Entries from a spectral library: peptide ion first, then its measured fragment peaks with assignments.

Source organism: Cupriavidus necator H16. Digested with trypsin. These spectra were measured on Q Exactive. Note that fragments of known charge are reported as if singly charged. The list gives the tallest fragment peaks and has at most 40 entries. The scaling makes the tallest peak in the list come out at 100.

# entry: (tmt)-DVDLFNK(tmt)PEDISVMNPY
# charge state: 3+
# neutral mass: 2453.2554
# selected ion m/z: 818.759
1. 104.054 : 9.6 <immonium M>
2. 110.072 : 11.0
3. 120.082 : 20.6 <immonium F>
4. 136.077 : 18.1 <immonium Y>
5. 159.093 : 9.0
6. 167.094 : 9.6
7. 173.150 : 10.1
8. 175.120 : 9.0
9. 230.171 : 67.7 <cleaved tag>
10. 279.135 : 100.0 <y2>
11. 301.245 : 10.3
12. 329.240 : 18.6
13. 342.132 : 8.7 <internal PED>
14. 345.199 : 12.6 <b1>
15. 359.125 : 15.8
16. 376.277 : 23.6
17. 447.315 : 7.9
18. 557.352 : 26.4
19. 559.294 : 31.2 <b3>
20. 670.435 : 11.8
21. 672.378 : 11.8 <b4>
22. 691.435 : 16.4
23. 981.536 : 8.9
24. 1135.635 : 9.4
25. 1262.755 : 16.7 <a7>
26. 1290.749 : 53.4 <b7>
27. 1481.847 : 8.1
28. 1516.848 : 10.3 <b9>
29. 1617.948 : 22.5
30. 1631.871 : 89.9 <b10>
31. 1635.963 : 47.2
32. 1744.955 : 18.9 <b11>
33. 1803.992 : 11.8 <a12>
34. 1813.978 : 41.0 <b12-H2O>
35. 1831.987 : 50.2 <b12>
36. 1903.062 : 11.5 <a13>
37. 1913.046 : 16.4 <b13-H2O>
38. 1931.056 : 18.2 <b13>
39. 2062.095 : 9.1 <b14>
40. 2176.136 : 11.0 <b15>
END
Reliability: high

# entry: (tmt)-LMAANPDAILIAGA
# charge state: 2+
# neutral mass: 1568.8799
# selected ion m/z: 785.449
1. 101.072 : 10.0
2. 102.056 : 6.5
3. 110.072 : 17.5
4. 120.082 : 23.8
5. 136.077 : 13.7
6. 141.103 : 5.2
7. 143.119 : 13.6
8. 147.078 : 8.0 <y2>
9. 155.082 : 7.0
10. 157.135 : 5.2 <internal AI-CO>
11. 159.093 : 5.8
12. 167.094 : 5.8
13. 169.099 : 6.1
14. 169.134 : 5.3
15. 175.120 : 14.3
16. 183.150 : 5.3
17. 185.093 : 6.9 <internal PD-CO>
18. 185.130 : 7.0 <internal AI>
19. 197.130 : 5.2
20. 199.182 : 9.6 <internal IL-CO>
21. 213.088 : 56.6 <internal PD>
22. 226.120 : 6.2
23. 227.177 : 7.6 <internal IL>
24. 230.172 : 48.2 <cleaved tag>
25. 284.126 : 31.2 <internal PDA>
26. 343.257 : 14.9 <b1>
27. 376.278 : 21.4
28. 471.752 : 23.2
29. 474.296 : 5.6 <b2>
30. 489.362 : 5.9
31. 545.335 : 13.7 <b3>
32. 616.372 : 26.6 <b4>
33. 660.343 : 9.3
34. 730.415 : 100.0 <b5>
35. 925.471 : 23.5 <b7-NH3>
36. 942.493 : 22.5 <b7>
37. 996.507 : 11.9 <b8-NH3>
38. 1013.532 : 73.9 <b8>
39. 1126.613 : 15.1 <b9>
40. 1298.754 : 5.5
END
Reliability: high